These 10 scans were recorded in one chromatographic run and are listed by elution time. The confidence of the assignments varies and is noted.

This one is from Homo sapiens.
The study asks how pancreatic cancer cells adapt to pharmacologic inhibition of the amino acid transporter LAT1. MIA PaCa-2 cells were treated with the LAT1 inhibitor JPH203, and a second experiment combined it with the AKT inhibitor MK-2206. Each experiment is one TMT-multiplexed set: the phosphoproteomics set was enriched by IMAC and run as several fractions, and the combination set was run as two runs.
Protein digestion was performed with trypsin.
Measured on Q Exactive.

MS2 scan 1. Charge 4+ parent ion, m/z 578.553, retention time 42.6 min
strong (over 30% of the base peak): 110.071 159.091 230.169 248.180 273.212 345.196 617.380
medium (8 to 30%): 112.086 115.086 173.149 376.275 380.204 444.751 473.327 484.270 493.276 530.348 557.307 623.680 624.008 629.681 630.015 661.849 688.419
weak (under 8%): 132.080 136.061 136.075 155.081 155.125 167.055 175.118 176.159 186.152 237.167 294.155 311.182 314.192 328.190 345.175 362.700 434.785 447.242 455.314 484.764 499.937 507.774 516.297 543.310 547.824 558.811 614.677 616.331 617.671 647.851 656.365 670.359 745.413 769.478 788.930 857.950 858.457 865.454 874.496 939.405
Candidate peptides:
  [+229.1629]-DPGRS[+79.9663]PGRPAHWASGPK[+229.1629] | 0.99
Peak labels:
110.071 → Imm-H
112.086 → Imm-R-NH3
155.081 → PG internal
159.091 → Imm-W
230.169 → intact tag
237.167 → y2^2+
311.182 → PGR internal
328.190 → b4^2+
345.196 → b1
362.700 → b5-H3PO4^2+
376.275 → y1
455.314 → y2-H2O
473.327 → y2
530.348 → y3
616.331 → PGRPAH internal
617.380 → y4
670.359 → b11-H3PO4^2+
688.419 → y5
745.413 → y12^2+
874.496 → y6

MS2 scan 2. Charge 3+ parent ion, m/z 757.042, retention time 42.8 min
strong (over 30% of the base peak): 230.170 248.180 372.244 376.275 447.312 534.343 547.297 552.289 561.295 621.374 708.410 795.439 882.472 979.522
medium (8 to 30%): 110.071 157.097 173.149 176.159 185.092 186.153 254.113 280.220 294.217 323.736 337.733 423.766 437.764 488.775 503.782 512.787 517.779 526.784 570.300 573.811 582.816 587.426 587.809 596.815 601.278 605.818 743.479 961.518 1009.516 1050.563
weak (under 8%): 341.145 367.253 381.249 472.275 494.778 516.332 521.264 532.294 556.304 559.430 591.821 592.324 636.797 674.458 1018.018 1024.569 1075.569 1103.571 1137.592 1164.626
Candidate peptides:
  [+229.1629]-K[+229.1629]SS[+79.9663]MC[+57.0215]SAPSSSSSAK[+229.1629] | 0.98
Peak labels:
157.097 → PS-CO internal
185.092 → PS internal
230.170 → intact tag
294.217 → b1^2+
337.733 → b2^2+
372.244 → b3-H3PO4^2+
376.275 → y1
437.764 → b4-H3PO4^2+
447.312 → y2
516.332 → y3-H2O
517.779 → b5-H3PO4^2+
534.343 → y3
559.430 → a1
561.295 → b6-H3PO4^2+
587.426 → b1
596.815 → b7-H3PO4^2+
601.278 → b6-H2O^2+
621.374 → y4
636.797 → b7-H2O^2+
674.458 → b2
708.410 → y5
743.479 → b3-H3PO4
795.439 → y6
882.472 → y7
961.518 → y8-H2O
979.522 → y8
1050.563 → y9
1137.592 → y10

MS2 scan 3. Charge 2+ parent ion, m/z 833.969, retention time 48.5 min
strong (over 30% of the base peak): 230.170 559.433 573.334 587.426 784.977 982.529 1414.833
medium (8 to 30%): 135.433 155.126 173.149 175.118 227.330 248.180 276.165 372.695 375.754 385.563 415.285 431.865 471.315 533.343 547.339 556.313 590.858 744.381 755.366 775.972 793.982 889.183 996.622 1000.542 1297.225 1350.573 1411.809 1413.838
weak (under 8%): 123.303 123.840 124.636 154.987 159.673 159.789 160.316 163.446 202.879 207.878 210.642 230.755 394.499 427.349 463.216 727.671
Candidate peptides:
  [+229.1629]-K[+229.1629]PSVGS[+79.9663]PSLTR | 0.95
Peak labels:
175.118 → y1
230.170 → intact tag
276.165 → y2
547.339 → b7-H3PO4^2+
556.313 → y5-NH3
559.433 → a1
573.334 → y5
587.426 → b1
590.858 → b8-H3PO4^2+
784.977 → parent-H3PO4^2+
982.529 → y10-H3PO4
996.622 → b6-H3PO4

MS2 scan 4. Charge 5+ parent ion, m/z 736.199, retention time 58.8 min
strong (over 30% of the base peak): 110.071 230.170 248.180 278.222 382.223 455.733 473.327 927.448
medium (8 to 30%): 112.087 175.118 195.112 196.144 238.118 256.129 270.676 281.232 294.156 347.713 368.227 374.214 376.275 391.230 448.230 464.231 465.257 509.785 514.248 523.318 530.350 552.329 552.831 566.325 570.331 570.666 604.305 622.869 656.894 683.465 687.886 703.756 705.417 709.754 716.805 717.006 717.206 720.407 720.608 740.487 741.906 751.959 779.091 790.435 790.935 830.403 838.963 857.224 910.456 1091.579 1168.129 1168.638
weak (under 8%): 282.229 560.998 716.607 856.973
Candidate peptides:
  [+229.1629]-GPRPGS[+79.9663]PSALLPGPGRPPPPPTK[+229.1629]PPETEAQR | 0.85
  [+229.1629]-GPRPGSPS[+79.9663]ALLPGPGRPPPPPTK[+229.1629]PPETEAQR | 0.05
Positional isomers that this scan does not fully resolve.
Peak labels (best match):
112.087 → Imm-R-NH3
175.118 → y1
230.170 → intact tag
238.118 → PSA-H2O internal
256.129 → PSA internal
270.676 → b3^2+
347.713 → b5^2+
374.214 → y3
382.223 → b6-H3PO4^2+
464.231 → y8^2+
465.257 → PGPGR internal
509.785 → b9-H3PO4^2+
514.248 → b8-H2O^2+
523.318 → b3-NH3
566.325 → b10-H3PO4^2+
604.305 → y5
622.869 → b11-H3PO4^2+
716.607 → parent-H3PO4^5+
716.805 → parent-H3PO4^5+ isotope
717.006 → parent-H3PO4^5+ 2nd isotope
717.206 → parent-H3PO4^5+ 3rd isotope
741.906 → y11^2+
779.091 → y20^3+
790.435 → y12^2+
790.935 → y12^2+ isotope
830.403 → y7
838.963 → y13^2+
927.448 → y8
1168.129 → y20^2+
1168.638 → y20^2+ isotope

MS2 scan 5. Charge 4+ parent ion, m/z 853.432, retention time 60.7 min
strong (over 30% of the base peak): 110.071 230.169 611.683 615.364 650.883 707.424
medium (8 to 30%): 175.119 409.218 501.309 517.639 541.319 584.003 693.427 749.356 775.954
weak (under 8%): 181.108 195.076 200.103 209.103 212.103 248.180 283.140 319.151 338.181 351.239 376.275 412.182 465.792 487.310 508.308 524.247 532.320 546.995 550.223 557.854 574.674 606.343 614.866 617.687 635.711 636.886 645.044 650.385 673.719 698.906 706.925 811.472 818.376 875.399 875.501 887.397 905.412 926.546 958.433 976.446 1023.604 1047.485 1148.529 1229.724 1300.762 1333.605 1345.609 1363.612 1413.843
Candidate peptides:
  [+229.1629]-K[+229.1629]NQTALDALHAQTVSQTAASS[+79.9663]PQDAYR | 0.90
  [+229.1629]-K[+229.1629]NQTALDALHAQTVSQTAAS[+79.9663]SPQDAYR | 0.05
Positional isomers that this scan does not fully resolve.
Peak labels (best match):
110.071 → Imm-H
175.119 → y1
181.108 → HA-CO internal
200.103 → AQ internal
209.103 → HA internal
230.169 → intact tag
338.181 → y2
351.239 → b2^2+
409.218 → y3
412.182 → PQDA internal
465.792 → b4^2+
501.309 → b5^2+
517.639 → b10^3+
524.247 → y4
541.319 → b11^3+
557.854 → b6^2+
584.003 → b12^3+
615.364 → b7^2+
617.687 → b13^3+
650.883 → b8^2+
698.906 → b9-NH3^2+
707.424 → b9^2+
749.356 → y6
775.954 → b10^2+
811.472 → b11^2+
818.376 → y7-H3PO4
875.501 → b12^2+
905.412 → y8-H3PO4
976.446 → y9-H3PO4
1047.485 → y10-H3PO4
1148.529 → y11-H3PO4
1229.724 → b7
1300.762 → b8
1363.612 → y13-H3PO4
1413.843 → b9

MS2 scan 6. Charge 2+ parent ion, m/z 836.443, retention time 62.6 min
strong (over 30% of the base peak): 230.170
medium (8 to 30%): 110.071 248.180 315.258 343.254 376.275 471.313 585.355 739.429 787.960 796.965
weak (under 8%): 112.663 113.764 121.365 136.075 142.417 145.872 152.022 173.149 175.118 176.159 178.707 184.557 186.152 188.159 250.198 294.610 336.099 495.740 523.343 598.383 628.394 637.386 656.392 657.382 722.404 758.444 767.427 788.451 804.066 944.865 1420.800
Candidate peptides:
  [+229.1629]-LQNAT[+79.9663]PTNFK[+229.1629] | 0.90
  [+229.1629]-LQNATPT[+79.9663]NFK[+229.1629] | 0.10
Positional isomers that this scan does not fully resolve.
Peak labels (best match):
230.170 → intact tag
315.258 → a1
343.254 → b1
376.275 → y1
471.313 → b2
523.343 → y2
585.355 → b3
628.394 → a4
637.386 → y3
656.392 → b4
739.429 → b5-H3PO4

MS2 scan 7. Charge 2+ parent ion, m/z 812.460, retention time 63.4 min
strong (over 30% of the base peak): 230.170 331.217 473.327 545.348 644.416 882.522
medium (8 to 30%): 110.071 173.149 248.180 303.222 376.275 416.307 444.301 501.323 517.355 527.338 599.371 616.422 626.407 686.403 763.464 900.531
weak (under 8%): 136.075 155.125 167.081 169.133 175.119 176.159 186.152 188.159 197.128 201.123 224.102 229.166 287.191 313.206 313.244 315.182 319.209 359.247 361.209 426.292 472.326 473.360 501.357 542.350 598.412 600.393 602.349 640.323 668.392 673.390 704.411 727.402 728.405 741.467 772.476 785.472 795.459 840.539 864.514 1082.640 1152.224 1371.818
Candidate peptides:
  [+229.1629]-TITVPVSGS[+79.9663]PK[+229.1629] | 0.99
Peak labels:
169.133 → VP-CO internal
197.128 → VP internal
201.123 → TV internal
230.170 → intact tag
303.222 → a1
331.217 → b1
359.247 → y1-NH3
376.275 → y1
416.307 → a2
426.292 → b2-H2O
444.301 → b2
473.327 → y2
517.355 → a3
527.338 → b3-H2O
542.350 → y3-H3PO4
545.348 → b3
599.371 → y4-H3PO4
616.422 → a4
626.407 → b4-H2O
640.323 → y3
644.416 → b4
686.403 → y5-H3PO4
741.467 → b5
763.464 → parent-H3PO4^2+
785.472 → y6-H3PO4
840.539 → b6
882.522 → y7-H3PO4
1082.640 → y9-H3PO4

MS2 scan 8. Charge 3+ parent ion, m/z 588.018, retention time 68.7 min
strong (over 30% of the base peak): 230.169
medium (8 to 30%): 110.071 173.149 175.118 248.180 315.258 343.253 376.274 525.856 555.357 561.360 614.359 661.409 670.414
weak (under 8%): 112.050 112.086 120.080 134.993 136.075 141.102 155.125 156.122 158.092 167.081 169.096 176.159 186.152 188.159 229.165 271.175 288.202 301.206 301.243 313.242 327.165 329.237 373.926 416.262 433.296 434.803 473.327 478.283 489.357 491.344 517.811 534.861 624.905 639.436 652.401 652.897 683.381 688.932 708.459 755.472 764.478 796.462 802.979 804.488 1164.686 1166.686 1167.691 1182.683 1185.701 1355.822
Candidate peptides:
  [+229.1629]-IPAK[+229.1629]LS[+79.9663]PTQLR | 0.99
Peak labels:
112.086 → Imm-R-NH3
158.092 → y1-NH3
175.118 → y1
230.169 → intact tag
271.175 → y2-NH3
288.202 → y2
315.258 → a1
327.165 → PTQ internal
343.253 → b1
416.262 → y3
434.803 → b4^2+
491.344 → b5^2+
525.856 → b6-H3PO4^2+
555.357 → parent-H3PO4^3+
614.359 → y5
624.905 → b8-H3PO4^2+
639.436 → PAK[+229.1629]L internal
661.409 → y10-H3PO4^2+
683.381 → y6-H3PO4
688.932 → b9-H3PO4^2+
796.462 → y7-H3PO4

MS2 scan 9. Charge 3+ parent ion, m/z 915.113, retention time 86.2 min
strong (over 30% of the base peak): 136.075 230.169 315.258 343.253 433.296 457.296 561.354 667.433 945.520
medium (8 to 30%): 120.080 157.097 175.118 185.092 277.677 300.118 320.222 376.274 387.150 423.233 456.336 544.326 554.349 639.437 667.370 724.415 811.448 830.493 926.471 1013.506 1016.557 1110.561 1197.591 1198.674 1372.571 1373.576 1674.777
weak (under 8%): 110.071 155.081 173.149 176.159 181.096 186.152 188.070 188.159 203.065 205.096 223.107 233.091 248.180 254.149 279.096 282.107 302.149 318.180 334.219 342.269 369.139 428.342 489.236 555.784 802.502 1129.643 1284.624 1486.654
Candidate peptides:
  [+229.1629]-INPIYDALS[+79.9663]YSSPSDSYQGK[+229.1629] | 0.80
  [+229.1629]-INPIYDALSY[+79.9663]SSPSDSYQGK[+229.1629] | 0.15
Positional isomers that this scan does not fully resolve.
Peak labels (best match):
136.075 → Imm-Y
157.097 → SP-CO internal
185.092 → SP internal
203.065 → SD internal
230.169 → intact tag
279.096 → YD internal
282.107 → PSD-H2O internal
300.118 → PSD internal
315.258 → a1
343.253 → b1
376.274 → y1
387.150 → SPSD internal
433.296 → y2
457.296 → b2
489.236 → PIYD internal
544.326 → y3-NH3
554.349 → b3
555.784 → y8^2+
561.354 → y3
639.437 → a4
667.433 → b4
724.415 → y4
802.502 → a5
811.448 → y5
830.493 → b5
926.471 → y6
945.520 → b6
1013.506 → y7
1016.557 → b7
1110.561 → y8
1129.643 → b8
1197.591 → y9
1284.624 → y10

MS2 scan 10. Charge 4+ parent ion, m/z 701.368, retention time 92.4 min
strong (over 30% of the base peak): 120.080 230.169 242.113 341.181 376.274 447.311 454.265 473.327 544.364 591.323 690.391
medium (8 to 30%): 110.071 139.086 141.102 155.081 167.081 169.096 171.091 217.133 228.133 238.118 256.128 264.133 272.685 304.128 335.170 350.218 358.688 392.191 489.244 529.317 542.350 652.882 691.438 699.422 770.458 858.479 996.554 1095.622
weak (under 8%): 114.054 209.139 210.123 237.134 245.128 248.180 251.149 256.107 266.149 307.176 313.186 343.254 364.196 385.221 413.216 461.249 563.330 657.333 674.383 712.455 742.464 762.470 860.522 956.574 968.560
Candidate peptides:
  [+42.0106]-AQVLHVPAPFPGTPGPAS[+79.9663]PPAFPAK[+229.1629] | 0.80
  [+42.0106]-AQVLHVPAPFPGT[+79.9663]PGPASPPAFPAK[+229.1629] | 0.20
Positional isomers that this scan does not fully resolve.
Peak labels (best match):
110.071 → Imm-H
114.054 → b1
120.080 → Imm-F
141.102 → PA-CO internal
155.081 → PG internal
169.096 → PA internal
209.139 → HV-CO internal
217.133 → PF-CO internal
228.133 → QV internal
230.169 → intact tag
237.134 → HV internal
238.118 → PGT-H2O internal
242.113 → b2
245.128 → PF internal
251.149 → LH internal
256.128 → PGT internal
266.149 → PAP internal
272.685 → y3^2+
313.186 → a3
341.181 → b3
350.218 → VLH internal
376.274 → y1
385.221 → b7-H2O^2+
413.216 → PAPF internal
447.311 → y2
454.265 → b4
544.364 → y3
563.330 → a5
591.323 → b5
674.383 → y12-H3PO4^2+
690.391 → b6
691.438 → y4
762.470 → y5
858.479 → b8
956.574 → y7